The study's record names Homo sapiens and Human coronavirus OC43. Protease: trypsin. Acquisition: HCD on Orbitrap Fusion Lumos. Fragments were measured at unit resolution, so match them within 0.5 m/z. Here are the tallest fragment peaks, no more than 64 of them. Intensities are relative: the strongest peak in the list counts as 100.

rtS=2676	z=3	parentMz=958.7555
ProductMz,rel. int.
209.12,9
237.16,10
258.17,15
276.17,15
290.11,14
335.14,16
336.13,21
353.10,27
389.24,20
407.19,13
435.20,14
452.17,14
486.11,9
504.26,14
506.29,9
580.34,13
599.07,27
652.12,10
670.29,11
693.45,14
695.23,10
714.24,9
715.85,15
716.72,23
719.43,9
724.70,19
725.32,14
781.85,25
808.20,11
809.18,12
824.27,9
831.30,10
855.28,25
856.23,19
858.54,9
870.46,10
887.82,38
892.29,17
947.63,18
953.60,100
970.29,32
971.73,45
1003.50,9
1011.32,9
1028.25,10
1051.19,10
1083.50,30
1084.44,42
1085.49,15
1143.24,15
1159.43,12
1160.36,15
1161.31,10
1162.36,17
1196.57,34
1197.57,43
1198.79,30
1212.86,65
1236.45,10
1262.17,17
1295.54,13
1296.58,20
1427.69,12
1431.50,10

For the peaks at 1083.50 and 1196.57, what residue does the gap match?
That is a gap of 113.07, so it matches leucine or isoleucine (L/I) (residue mass 113.08).

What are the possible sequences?
QSHVTSDDTGMC(cam)EMVLIDHDVDLEK
Match confidence: almost certain

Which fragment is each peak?
y2 276.17, b3-18 335.14, b3-17 336.13, b3 353.10, y3 389.24, b4-17 435.20, b4 452.17, y4 504.26, b11(2+) 580.34, b13-18(2+) 715.85, b13(2+) 724.70, y7 855.28, y14(2+) 858.54, b8 870.46, y8 970.29, b10-17 1011.32, b10 1028.25, y9 1083.50, b11 1159.43, y10 1196.57, y11 1295.54, b13-17 1431.50

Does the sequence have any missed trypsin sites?
Count: 0.